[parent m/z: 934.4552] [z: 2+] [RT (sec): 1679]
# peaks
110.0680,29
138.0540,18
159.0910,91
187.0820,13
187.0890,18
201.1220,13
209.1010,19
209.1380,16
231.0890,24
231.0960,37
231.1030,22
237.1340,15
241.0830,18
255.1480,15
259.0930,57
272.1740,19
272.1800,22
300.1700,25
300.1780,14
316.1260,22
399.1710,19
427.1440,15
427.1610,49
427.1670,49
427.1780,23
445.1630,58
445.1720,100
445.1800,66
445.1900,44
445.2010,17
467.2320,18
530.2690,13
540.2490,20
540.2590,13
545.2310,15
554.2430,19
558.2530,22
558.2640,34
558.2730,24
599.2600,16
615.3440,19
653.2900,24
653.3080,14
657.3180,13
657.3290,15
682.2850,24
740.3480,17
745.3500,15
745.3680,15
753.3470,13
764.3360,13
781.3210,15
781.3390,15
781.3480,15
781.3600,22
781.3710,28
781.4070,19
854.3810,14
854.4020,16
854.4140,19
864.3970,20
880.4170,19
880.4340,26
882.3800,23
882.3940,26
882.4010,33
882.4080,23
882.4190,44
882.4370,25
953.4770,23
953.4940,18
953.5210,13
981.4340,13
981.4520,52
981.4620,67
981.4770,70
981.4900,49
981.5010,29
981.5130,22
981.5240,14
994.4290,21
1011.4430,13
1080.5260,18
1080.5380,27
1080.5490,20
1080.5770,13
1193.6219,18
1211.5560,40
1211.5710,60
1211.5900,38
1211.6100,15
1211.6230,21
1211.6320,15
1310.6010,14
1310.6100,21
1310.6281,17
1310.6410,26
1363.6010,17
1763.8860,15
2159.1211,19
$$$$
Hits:
- EEWLVTVQDTEAHVPD - 90%
Modifications: none; Formula: C82H122N20O30; Calculated mass: 1866.8636 Da; Mass error: +17.3 ppm; Explained intensity: 22%; Backbone bonds with an ion: 7 of 15; Protein: Major vault protein (MVP, Q14764); Species: Homo sapiens; Observed mass: 1866.896 Da; Order not shown by the fragments: T6-V7, Q8-A12, H13-V14, P15-D16
Fragment annotation:
immonium W: 159.0910
y2: 231.0960
b2-H2O: 241.0830
b2: 259.0930
b3-H2O: 427.1610
b3: 445.1720
y4: 467.2320
a4: 530.2690
b4-H2O: 540.2490
b4: 558.2530
b5: 657.3290
b6-H2O: 740.3480
y9-NH3: 994.4290
y9: 1011.4430
y11: 1211.5560
y12: 1310.6281

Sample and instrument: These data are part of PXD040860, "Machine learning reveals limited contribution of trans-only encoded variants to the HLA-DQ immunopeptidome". Taxon: Homo sapiens. Sample details: run type: fraction series; strain: IHW09060; material: HLA-homozygous B lymphoblastoid cells; medium: RPMI with 15% fetal bovine serum and sodium pyruvate; extract: HLA-DQ-bound peptides (SPVL3 antibody affinity eluate); fraction: RP-HPLC fraction 23. Proteolytic digestion was not part of the sample preparation. Instrument = TripleTOF 5600.